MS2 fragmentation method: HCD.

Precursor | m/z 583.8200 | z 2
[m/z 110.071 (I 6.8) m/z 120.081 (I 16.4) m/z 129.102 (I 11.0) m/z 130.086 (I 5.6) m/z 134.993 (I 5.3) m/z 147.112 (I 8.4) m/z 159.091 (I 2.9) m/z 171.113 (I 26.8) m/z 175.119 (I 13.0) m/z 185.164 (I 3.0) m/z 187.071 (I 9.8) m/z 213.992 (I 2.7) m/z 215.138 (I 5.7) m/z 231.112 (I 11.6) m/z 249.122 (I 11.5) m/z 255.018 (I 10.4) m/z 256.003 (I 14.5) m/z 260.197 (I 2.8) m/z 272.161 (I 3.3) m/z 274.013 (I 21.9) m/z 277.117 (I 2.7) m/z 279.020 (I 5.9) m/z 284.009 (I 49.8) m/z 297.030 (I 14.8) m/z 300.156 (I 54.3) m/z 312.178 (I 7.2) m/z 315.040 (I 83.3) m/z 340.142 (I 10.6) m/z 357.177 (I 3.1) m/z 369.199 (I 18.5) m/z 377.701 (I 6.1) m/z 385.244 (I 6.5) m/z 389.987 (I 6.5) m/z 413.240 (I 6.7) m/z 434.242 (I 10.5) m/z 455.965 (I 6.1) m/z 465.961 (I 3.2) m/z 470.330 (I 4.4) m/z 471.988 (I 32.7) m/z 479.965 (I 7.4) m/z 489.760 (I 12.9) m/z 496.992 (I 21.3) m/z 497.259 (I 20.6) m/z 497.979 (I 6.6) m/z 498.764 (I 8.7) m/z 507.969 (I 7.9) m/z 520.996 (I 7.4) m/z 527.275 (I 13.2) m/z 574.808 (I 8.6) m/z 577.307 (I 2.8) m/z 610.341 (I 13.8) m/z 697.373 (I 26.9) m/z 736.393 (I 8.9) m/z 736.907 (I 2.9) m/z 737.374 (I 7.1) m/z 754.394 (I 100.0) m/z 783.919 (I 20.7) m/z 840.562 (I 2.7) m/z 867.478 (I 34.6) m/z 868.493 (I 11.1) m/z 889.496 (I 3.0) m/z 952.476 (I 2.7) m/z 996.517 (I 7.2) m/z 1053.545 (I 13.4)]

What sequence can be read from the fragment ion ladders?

Neutral mass 1165.625 Da (precursor m/z 583.8200, 2+).

Here is the y series, read from the C-terminus and starting from water plus a proton (19.018):
y1 175.119: +156.101 = R
y2 312.178: +137.059 = H
y3 369.199: +57.021 = G
y4 497.259: +128.060 = Q
y5 610.341: +113.082 = L/I
y6 697.373: +87.032 = S
y7 754.394: +57.021 = G
y8 867.478: +113.084 = L/I
y9 996.517: +129.039 = E
y10 1053.545: +57.028 = G
From the last y ion to the intact peptide (MH+): 113.09 = L/I

In the b series, reading runs from the N-terminus and begins at a proton (1.007):
b2 171.113: +170.106 = tentatively A + V, or G + L/I, order unknown
b3 300.156: +129.043 = E
b4 413.240: +113.084 = L/I

Calculated mass 1165.620 Da; matched peptide LGELGSLQGHR. These steps cannot tell L from I.

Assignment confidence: very high, 99%
Fragment assignments:
175.119,y1 +R
312.178,y2 +H
369.199,y3 +G
497.259,y4 +Q
610.341,y5 +L
697.373,y6 +S
754.394,y7 +G
377.701,y7++
867.478,y8 +L
434.242,y8++
996.517,y9 +E
498.764,y9++
1053.545,y10 +G
527.275,y10++
171.113,b2 +LG
300.156,b3 +E
413.240,b4 +L
737.374,y7-NH3
489.760,y9-H2O++
272.161,a3
385.244,a4
574.808,precursor-H2O++
187.071,internal GE
357.177,internal GELG
110.071,immonium H